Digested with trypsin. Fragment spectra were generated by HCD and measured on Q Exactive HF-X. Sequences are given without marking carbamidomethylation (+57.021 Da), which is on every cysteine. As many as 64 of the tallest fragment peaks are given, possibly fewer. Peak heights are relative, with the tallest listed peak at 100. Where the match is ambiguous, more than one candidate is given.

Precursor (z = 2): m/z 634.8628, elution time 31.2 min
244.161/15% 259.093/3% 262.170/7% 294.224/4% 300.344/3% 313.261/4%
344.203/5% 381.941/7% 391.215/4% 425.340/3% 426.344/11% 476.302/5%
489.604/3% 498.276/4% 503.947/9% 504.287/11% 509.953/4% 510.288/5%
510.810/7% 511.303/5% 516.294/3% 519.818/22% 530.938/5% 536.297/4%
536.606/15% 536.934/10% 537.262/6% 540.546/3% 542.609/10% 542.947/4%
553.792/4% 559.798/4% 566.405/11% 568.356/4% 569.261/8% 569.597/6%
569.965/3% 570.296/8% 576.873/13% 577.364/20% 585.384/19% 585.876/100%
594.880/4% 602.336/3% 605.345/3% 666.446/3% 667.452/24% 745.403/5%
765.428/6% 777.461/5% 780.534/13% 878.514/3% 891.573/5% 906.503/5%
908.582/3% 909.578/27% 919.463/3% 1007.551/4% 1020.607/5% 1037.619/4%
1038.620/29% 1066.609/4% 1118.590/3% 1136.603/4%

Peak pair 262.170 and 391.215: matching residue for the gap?
Observed difference: 129.045. Matching residue: glutamate (E). Residue mass: 129.043.

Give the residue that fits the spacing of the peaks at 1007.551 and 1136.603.
The step is 129.052; glutamate (E) has residue mass 129.043 and matches it.

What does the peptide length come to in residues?
The peptide is 10 residues long.

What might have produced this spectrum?
K[Label:2H(4)]EEITGT[Phospho]LR[Label:13C(6)]K[Label:2H(4)] (0.98)

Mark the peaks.
585.876: p-H3PO4++, 1038.620: y9-H3PO4, 909.578: y8-H3PO4, 667.452: y6-H3PO4, 519.818: y9-H3PO4++, 244.161: b2-H2O, 780.534: y7-H3PO4, 566.405: y5-H3PO4, 426.344: y3, 510.810: b9-H3PO4++, 262.170: b2, 765.428: y6, 745.403: b7-H3PO4, 1020.607: b9-H3PO4, 391.215: b3, 559.798: b9++, 1136.603: y9, 1007.551: y8, 313.261: y2, 605.345: b5, 878.514: y7, 259.093: int. EE, 1118.590: b9

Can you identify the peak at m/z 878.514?
The annotation at m/z 878.514 is y7, which stands for the last 7 residues (ITGTLRK), charge 1+.

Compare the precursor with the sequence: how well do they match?
+2.1 ppm, based on a calculated m/z of 634.8615.

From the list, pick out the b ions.
b2, b3, b5 and b9.

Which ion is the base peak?
Ion p-H3PO4++ is the peak at m/z 585.876: the whole peptide after loss of phosphoric acid.